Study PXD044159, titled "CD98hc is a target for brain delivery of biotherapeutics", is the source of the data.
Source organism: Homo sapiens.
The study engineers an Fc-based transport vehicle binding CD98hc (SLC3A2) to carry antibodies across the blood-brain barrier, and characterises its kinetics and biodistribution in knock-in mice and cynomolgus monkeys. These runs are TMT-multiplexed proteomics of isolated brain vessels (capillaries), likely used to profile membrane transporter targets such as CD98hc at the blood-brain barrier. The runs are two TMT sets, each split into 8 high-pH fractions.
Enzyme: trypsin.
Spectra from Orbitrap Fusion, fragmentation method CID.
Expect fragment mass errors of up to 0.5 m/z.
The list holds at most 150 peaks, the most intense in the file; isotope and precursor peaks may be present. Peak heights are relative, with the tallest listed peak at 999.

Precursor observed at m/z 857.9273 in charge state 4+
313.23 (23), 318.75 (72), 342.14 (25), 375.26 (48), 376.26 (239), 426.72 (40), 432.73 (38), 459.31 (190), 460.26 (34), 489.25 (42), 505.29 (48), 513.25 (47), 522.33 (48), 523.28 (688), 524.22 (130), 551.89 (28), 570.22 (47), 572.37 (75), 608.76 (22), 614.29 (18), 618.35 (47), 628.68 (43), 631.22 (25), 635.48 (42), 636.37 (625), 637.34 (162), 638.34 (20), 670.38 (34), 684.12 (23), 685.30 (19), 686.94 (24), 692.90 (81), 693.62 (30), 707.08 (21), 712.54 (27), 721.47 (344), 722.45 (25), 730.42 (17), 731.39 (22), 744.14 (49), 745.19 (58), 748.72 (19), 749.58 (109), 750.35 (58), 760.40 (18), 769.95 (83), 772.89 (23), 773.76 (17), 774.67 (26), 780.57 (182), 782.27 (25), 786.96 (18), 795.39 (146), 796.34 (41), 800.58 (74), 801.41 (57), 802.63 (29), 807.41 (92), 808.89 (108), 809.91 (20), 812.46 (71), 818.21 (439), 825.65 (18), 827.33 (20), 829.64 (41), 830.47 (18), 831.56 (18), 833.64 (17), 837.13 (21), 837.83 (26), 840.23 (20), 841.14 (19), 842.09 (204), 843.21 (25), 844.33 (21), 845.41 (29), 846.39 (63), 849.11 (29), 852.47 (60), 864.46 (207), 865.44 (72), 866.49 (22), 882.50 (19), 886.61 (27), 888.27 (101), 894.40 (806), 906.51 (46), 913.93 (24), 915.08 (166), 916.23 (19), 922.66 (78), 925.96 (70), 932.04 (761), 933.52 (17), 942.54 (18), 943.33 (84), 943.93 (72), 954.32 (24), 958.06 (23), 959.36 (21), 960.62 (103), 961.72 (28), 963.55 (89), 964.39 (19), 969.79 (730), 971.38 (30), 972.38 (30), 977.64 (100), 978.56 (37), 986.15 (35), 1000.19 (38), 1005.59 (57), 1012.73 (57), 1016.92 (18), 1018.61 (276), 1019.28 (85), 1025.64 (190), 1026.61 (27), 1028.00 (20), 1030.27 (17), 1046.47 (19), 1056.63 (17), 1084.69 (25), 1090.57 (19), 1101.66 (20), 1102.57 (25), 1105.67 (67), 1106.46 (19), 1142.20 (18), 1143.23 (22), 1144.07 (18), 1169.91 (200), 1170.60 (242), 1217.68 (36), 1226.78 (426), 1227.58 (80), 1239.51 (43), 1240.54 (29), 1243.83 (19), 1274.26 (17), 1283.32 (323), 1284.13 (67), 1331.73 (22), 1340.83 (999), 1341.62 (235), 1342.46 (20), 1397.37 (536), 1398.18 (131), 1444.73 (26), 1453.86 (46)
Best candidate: unidentified
Neutral mass: 3427.680 Da